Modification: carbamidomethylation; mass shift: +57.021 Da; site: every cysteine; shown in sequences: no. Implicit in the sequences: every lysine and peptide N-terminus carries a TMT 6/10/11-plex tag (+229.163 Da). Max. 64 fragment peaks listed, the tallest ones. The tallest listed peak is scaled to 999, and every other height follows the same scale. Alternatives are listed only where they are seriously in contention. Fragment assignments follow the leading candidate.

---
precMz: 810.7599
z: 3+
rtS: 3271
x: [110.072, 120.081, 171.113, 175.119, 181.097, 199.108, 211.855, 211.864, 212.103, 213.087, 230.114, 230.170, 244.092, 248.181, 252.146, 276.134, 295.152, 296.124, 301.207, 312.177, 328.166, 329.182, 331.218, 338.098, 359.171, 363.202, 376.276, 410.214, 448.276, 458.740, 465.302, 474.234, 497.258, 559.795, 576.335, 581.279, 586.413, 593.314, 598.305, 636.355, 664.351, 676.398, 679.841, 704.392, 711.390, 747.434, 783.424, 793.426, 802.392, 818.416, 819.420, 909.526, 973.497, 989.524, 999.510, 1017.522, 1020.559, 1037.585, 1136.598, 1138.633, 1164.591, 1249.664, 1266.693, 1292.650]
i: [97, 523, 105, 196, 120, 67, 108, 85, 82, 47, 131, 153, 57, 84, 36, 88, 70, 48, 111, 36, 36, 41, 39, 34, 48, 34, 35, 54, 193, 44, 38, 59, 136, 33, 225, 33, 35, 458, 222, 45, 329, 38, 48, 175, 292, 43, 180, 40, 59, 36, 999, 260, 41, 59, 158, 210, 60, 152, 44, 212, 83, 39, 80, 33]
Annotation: 175.119 = y1 +R, 312.177 = y2 +H, 497.258 = y4 +GQ, 598.305 = y5 +T, 711.390 = y6 +L, 909.526 = y8 +VV, 1037.585 = y9 +Q, 1138.633 = y10 +T, 1266.693 = y11 +Q, 301.207 = b1 +A, 448.276 = b2 +F, 576.335 = b3 +Q, 704.392 = b4 +Q, 819.420 = b5 +D, 1017.522 = b7 +PT, 1164.591 = b8 +F, 1292.650 = b9 +Q, 295.152 = y2-NH3, 581.279 = y5-NH3, 793.426 = y7-NH3, 1020.559 = y9-NH3, 1249.664 = y11-NH3, 802.392 = b5-NH3, 999.510 = b7-H2O, 676.398 = a4, 989.524 = a7, 1136.598 = a8, 171.113 = int(PT-CO), 181.097 = int(PT-H2O), 199.108 = int(PT), 212.103 = int(QT-H2O), 213.087 = int(DP), 230.114 = int(QT), 244.092 = int(QD), 276.134 = int(FQ), 329.182 = int(TQV), 474.234 = int(PTFQ), 110.072 = immonium H, 120.081 = immonium F, 230.170 = cleaved tag
Call: AFQQDPTFQTQVVLTGQHR (almost certain)
Modifications: only the fixed ones
Measured neutral mass: 2429.258 Da
Order taken from the database: P6-T7, G16-Q17

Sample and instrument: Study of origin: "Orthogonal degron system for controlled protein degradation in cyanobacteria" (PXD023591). The sample material stems from Synechococcus elongatus PCC 7942 = FACHB-805. Acetone precipitation, TFE-assisted reduction/alkylation, trypsin/LysC digestion, C18 StageTip cleanup, TMT labelling and pooling; nanoLC C18 125-min gradient on Q Exactive HF-X, top-15 HCD DDA. The sample: strain: PCC 7942; method: TMT labelling, nanoLC-MS/MS Q Exactive HF-X, HCD DDA; mixed conditions: uninduced, 2 h induced, 4 h induced degron system (3 replicates each). Proteolysis: trypsin.